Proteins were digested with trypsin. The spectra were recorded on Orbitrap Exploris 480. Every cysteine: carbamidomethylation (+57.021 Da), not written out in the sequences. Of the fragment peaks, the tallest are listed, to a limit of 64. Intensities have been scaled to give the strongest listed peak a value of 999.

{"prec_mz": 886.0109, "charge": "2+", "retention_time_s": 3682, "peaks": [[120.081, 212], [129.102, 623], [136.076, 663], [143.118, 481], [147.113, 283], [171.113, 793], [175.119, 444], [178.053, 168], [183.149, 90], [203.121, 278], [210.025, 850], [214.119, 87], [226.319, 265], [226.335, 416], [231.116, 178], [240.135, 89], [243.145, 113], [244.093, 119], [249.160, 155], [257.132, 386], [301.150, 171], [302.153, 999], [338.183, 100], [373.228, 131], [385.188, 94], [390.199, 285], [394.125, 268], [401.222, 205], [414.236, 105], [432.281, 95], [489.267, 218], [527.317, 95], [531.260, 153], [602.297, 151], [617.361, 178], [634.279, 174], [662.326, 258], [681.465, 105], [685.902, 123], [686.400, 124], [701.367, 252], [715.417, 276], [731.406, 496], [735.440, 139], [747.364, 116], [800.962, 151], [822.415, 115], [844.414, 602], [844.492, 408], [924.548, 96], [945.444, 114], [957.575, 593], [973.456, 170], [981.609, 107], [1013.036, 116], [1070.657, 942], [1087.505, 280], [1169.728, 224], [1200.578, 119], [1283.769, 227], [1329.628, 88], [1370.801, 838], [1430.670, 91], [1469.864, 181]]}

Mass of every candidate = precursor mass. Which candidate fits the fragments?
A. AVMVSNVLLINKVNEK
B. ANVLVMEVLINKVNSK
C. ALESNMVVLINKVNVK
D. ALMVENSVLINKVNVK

The answer is A, AVMVSNVLLINKVNEK. Count of matched b and y ions: 20 for A, 1 for B, 4 for C and 2 for D.

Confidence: 99%
Peaks accounted for:
147.113: y1
390.199: y3
489.267: y4
617.361: y5
731.406: y6
844.492: y7
957.575: y8
1070.657: y9
1169.728: y10
1283.769: y11
1370.801: y12
685.902: y12²⁺
1469.864: y13
735.440: y13²⁺
800.962: y14²⁺
171.113: b2
302.153: b3
401.222: b4
602.297: b6
701.367: b7
129.102: y1-H2O
527.317: y9-NH3²⁺
143.118: a2
373.228: a4
203.121: VM-CO internal
214.119: NV internal
231.116: VM internal
243.145: NK internal
244.093: NE internal
301.150: VSN internal
414.236: SNVL internal
686.400: y12²⁺ iso1